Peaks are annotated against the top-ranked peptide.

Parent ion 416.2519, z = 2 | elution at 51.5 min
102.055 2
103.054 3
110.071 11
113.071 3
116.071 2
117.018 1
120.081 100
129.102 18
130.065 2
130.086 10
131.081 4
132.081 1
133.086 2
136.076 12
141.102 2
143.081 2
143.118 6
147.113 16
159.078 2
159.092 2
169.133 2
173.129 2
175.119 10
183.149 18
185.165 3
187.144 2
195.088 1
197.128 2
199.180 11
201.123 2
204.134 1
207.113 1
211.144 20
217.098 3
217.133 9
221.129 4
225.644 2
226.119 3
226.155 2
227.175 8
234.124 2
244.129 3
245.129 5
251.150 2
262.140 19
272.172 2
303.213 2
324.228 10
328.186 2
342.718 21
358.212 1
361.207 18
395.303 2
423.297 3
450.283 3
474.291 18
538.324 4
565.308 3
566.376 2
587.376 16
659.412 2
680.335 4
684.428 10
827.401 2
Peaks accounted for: y1 at 147.113 | y2 at 262.140 | y3 at 361.207 | y4 at 474.291 | y5 at 587.376 | y6 at 684.428 | y6(2+) at 342.718 | b2 at 245.129 | b3 at 358.212 | y1-18 at 129.102 | y1-17 at 130.086 | y2-18 at 244.129 | a2 at 217.133 | PL-28 internal at 183.149 | LI-28 internal at 199.180 | PL internal at 211.144 | LI internal at 227.175 | PLI internal at 324.228 | IVD internal at 328.186 | PLIV internal at 423.297 | PLIVD internal at 538.324 | F immonium at 120.081
Call: FPLIVDK
Confidence: near certain
PTMs: none
Formula: C41H66N8O10
Calculated monoisotopic mass: 830.4902 Da
Precursor error: -1.1 ppm
Explained intensity: 73%
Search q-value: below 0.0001

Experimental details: Taxon: Drosophila melanogaster. Proteolytic enzyme: trypsin. Which instrument and fragmentation? Q Exactive and HCD.